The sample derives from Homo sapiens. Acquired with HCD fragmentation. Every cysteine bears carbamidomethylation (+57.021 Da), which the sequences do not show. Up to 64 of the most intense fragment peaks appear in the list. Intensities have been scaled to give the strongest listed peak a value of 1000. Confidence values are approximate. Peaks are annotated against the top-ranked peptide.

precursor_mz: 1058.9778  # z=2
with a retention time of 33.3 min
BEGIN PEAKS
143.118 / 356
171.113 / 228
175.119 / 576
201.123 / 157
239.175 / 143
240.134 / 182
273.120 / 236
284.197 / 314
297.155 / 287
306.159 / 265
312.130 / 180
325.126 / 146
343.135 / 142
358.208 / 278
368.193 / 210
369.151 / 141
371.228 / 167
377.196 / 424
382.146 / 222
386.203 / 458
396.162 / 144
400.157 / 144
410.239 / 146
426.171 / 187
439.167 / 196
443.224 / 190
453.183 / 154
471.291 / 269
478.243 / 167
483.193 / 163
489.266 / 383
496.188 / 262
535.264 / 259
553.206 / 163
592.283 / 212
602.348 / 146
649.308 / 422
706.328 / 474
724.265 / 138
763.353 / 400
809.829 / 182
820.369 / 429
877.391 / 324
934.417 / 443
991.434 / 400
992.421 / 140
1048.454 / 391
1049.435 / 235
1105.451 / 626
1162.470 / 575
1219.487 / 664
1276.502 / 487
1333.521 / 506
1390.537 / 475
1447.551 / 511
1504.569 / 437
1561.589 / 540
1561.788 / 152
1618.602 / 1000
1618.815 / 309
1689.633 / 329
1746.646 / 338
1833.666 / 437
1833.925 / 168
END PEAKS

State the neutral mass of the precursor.
Applying (m/z − 1.00728) × 2 yields 2115.941 Da.

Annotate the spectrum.
175.119 [y1 +R] | 306.159 [y2 +M] | 377.196 [y3 +A] | 478.243 [y4 +T] | 535.264 [y5 +G] | 592.283 [y6 +G] | 649.308 [y7 +G] | 706.328 [y8 +G] | 763.353 [y9 +G] | 820.369 [y10 +G] | 877.391 [y11 +G] | 934.417 [y12 +G] | 991.434 [y13 +G] | 1048.454 [y14 +G] | 809.829 [y24 2+] | 171.113 [b2 +GL] | 284.197 [b3 +I] | 371.228 [b4 +S] | 410.239 [b5-H2O] | 143.118 [a2] | 273.120 [SGAG internal]

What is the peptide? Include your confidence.
GLISGAGGGGGGGGGGGGGGGGGGGGTAMR (prob. 99%)

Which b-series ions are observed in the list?
b2, b3 and b4.